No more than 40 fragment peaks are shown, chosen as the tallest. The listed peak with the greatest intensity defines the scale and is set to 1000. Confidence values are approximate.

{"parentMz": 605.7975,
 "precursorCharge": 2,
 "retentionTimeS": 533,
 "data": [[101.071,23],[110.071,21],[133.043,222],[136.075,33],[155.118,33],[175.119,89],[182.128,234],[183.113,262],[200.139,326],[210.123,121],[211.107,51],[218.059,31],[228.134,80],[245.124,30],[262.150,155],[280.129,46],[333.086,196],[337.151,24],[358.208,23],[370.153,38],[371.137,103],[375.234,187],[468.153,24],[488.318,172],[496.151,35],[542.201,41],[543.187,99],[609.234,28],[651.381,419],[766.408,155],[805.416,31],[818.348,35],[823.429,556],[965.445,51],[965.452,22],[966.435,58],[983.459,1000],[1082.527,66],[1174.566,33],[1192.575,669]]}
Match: QVC[Carbamidomethyl]GDYLLSR, very strong
Mass error: -0.6 ppm | Explained intensity: 76% | Backbone bonds with an ion: 9 of 9 | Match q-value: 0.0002 | Neutral mass: 1209.580 Da
Fragment matches: a1 101.071, imm. C(cam) 133.043, imm. Y 136.075, y1 175.119, a2 200.139, b2-H2O 210.123, b2-NH3 211.107, internal C[Carbamidomethyl]G 218.059, b2 228.134, y2-NH3 245.124, y2 262.150, internal C[Carbamidomethyl]GD 333.086, y3-NH3 358.208, b3-H2O 370.153, b3-NH3 371.137, y3 375.234, y4 488.318, internal C[Carbamidomethyl]GDY 496.151, b5-H2O 542.201, b5-NH3 543.187, y5 651.381, y6 766.408, y7-H2O 805.416, b7-H2O 818.348, y7 823.429, y8-H2O 965.452, y8-NH3 966.435, y8 983.459, y9 1082.527

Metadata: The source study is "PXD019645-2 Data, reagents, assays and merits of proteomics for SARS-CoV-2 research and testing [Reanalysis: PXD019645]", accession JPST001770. The digest was prepared with trypsin. Mass spectrometer used: Orbitrap Fusion Lumos.